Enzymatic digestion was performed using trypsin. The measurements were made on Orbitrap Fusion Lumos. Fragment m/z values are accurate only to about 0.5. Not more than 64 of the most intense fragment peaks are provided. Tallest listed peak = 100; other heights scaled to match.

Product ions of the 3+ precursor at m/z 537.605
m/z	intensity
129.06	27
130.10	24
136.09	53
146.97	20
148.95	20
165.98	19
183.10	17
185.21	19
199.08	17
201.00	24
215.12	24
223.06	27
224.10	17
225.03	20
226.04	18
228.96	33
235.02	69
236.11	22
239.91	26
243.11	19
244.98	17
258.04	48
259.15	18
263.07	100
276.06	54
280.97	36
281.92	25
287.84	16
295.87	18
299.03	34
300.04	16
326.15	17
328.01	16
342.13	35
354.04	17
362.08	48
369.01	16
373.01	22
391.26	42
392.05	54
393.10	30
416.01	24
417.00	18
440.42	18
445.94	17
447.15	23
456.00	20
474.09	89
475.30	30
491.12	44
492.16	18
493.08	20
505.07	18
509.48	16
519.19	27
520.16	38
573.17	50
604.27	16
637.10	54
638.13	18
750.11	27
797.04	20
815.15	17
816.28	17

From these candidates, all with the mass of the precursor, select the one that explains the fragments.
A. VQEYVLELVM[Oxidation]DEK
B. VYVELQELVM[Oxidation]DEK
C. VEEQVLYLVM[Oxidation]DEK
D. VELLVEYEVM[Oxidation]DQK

B fits best. Matched fragment ions of the b and y series: 7 for A, 10 for B, 6 for C and 3 for D.

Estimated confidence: near certain, 99%
Assignments: 263.07 -> b2; 235.02 -> a2; 276.06 -> y2; 637.10 -> y5; 136.09 -> imm Y; 362.08 -> b3; 491.12 -> b4; 391.26 -> y3; 373.01 -> y3-H2O; 146.97 -> y1; 492.16 -> b4 13C; 638.13 -> y5 13C; 244.98 -> b2-H2O; 604.27 -> b5